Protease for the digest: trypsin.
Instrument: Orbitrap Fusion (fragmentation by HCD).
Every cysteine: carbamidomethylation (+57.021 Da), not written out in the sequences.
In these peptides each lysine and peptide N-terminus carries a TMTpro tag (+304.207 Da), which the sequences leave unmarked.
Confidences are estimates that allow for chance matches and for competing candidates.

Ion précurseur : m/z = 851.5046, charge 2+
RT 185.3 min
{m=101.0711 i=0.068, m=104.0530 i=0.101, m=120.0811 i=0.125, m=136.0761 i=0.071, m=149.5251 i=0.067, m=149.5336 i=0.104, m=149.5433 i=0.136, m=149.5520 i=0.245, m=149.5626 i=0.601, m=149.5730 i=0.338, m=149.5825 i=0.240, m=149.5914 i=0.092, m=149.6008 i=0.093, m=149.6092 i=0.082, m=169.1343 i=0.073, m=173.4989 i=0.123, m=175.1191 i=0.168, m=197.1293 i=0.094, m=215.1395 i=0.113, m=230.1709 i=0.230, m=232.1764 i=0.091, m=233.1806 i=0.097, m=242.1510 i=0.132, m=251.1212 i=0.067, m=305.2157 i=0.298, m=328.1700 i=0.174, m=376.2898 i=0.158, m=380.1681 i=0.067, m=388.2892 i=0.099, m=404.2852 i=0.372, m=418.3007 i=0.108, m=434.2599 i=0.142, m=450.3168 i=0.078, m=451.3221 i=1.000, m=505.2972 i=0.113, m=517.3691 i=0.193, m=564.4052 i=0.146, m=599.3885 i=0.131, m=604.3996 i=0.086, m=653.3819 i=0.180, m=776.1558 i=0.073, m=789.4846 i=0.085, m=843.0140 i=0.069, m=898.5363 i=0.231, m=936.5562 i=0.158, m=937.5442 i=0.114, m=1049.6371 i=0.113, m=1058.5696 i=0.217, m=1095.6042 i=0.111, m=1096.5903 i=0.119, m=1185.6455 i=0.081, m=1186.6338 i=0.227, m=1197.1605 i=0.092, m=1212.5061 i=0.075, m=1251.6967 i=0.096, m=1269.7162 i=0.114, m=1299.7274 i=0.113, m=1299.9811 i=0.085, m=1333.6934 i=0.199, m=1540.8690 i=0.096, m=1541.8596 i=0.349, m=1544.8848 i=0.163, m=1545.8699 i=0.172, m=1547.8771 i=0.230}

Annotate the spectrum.
101.0711 immonium Q, 120.0811 immonium F, 305.2157 cleaved tag, 376.2898 a1, 404.2852 b1, 451.3221 y1, 517.3691 b2, 604.3996 b3, 653.3819 y3, 789.4846 b5, 936.5562 b6, 1049.6371 b7, 1185.6455 y8, 1251.6967 b9

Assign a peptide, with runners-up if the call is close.
VISGQFLSDK
Confidence in the match: 99%

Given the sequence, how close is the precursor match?
Theoretical m/z = 851.5052, thus error = -0.7 ppm.